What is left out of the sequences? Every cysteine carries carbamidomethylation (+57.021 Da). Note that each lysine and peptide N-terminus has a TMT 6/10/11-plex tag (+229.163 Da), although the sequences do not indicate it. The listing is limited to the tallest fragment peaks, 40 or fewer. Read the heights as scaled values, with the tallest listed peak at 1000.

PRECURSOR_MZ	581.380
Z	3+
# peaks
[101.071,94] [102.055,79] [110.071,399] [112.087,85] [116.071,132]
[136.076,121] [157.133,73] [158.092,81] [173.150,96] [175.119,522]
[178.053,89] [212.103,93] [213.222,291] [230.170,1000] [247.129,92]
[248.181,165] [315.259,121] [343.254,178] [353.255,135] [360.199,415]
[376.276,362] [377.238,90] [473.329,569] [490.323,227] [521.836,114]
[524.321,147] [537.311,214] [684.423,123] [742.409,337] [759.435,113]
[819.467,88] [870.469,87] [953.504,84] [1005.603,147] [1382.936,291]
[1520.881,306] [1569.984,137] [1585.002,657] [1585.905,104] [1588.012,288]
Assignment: LLKKPDQGR - 0.90
Formula: C70[13C]12H143N18[15N]3O19
Source protein: Vacuolar protein sorting-associated protein 35 (VPS35, Q96QK1)
Protein positions: 660-668
Taxon: Homo sapiens
Residues whose order the peaks leave open: L2-D6, Q7-G8
Annotation:
- 230.170: cleaved tag
- 175.119: y1+
- 360.199: y3+
- 1382.936: b6+
- 343.254: b1+
- 315.259: a1+
- 101.071: immonium Q
- 112.087: immonium R-NH3
- 158.092: y1-NH3+

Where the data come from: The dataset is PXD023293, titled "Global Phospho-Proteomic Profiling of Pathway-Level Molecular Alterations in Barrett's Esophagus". Sample origin: Homo sapiens. Experimental condition: material: esophageal biopsy; multiplexed: Barrett's esophagus, paired adjacent normal and non-Barrett's control biopsies. Peptides were produced with trypsin as the protease. Run on Q Exactive HF-X. Fragment peaks have been charge-reduced to 1+ wherever their charge could be determined.